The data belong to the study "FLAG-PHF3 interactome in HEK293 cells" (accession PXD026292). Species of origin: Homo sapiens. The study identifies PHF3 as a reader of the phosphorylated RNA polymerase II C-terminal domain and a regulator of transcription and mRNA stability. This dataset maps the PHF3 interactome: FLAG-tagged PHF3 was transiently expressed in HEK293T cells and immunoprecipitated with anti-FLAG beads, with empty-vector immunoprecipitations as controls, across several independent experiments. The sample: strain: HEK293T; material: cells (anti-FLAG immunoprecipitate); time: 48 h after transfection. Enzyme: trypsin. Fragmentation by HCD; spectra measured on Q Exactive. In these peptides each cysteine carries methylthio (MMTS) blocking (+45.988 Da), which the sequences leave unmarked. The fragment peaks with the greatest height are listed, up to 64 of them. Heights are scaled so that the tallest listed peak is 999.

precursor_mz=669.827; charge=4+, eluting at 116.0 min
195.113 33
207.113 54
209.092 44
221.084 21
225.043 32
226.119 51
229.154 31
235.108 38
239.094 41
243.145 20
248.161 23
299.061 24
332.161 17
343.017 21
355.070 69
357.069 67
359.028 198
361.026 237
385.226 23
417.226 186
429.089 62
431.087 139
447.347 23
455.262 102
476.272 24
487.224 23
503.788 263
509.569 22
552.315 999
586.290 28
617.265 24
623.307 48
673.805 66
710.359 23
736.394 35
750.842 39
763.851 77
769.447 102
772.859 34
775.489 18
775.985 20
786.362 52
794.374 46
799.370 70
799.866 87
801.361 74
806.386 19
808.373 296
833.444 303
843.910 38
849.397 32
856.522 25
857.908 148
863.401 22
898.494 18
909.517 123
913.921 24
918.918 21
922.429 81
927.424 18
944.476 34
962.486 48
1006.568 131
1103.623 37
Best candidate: NKPQQNLQEDLPTAVEPLM(ox)EVTK + a calcium ion in place of two protons (+37.947 Da) (site open) - fairly high
Protein match: PHD finger protein 3 (PHF3, Q92576) | Location: 1411-1433 | Measured neutral mass: 2675.279 Da
Ions assigned: y7 = 833.444; b14(2+) = 808.373; y7(2+) = 417.226; b15(2+) = 857.908; y7-64 = 769.447; b14-17(2+) = 799.866; b16(2+) = 922.429; b13-18(2+) = 763.851; b14-18(2+) = 799.370; b11(2+) = 673.805; b2-17 = 226.119; y8 = 962.486; y5 = 623.307; y6 = 736.394; b13(2+) = 772.859; y8-18 = 944.476; b15-17(2+) = 849.397; internal PLM(ox)EV = 586.290; b16-17(2+) = 913.921; y4 = 476.272; b10(2+) = 617.265; internal EPLM(ox) = 487.224; y2 = 248.161; y7-64(2+) = 385.226; b6 = 710.359; y15(2+) = 863.401; y16-17(2+) = 918.918; b2 = 243.145; y16(2+) = 927.424; y8-64 = 898.494